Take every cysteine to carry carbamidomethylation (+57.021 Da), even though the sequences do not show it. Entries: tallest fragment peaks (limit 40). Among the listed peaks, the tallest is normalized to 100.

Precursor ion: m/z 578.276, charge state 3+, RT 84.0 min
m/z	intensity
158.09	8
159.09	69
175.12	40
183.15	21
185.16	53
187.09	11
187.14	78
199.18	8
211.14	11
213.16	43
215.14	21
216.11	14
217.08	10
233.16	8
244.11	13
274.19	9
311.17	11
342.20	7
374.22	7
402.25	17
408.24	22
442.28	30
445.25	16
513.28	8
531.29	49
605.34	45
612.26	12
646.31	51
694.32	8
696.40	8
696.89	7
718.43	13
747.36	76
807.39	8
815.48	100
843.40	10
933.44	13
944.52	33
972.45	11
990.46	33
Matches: {"TLGDEGGIGWTDEQVR": 0.99}
Modifications: none | Explained intensity: 51% | Bonds covered: 9 of 15 | Protein: Cytochrome c1 (petC, Q5LX54) | Location: 73-88 | Precursor neutral mass: 1731.806 Da
Peak labels: 175.12 [y1]; 274.19 [y2]; 402.25 [y3]; 531.29 [y4]; 646.31 [y5]; 747.36 [y6]; 933.44 [y7]; 990.46 [y8]; 215.14 [b2]; 158.09 [y1-NH3]; 513.28 [y4-H2O]; 972.45 [y8-H2O]; 807.39 [y15-H2O++]; 612.26 [b7-H2O]; 187.14 [a2]; 217.08 [internal-TD]; 159.09 [imm. W]

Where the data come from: The study covers Alteromonas macleodii and Ruegeria pomeroyi DSS-3. The sample: strain: DSS-3; material: cells; medium: glucose + acetate. Protease used: trypsin. The data come from Orbitrap Fusion.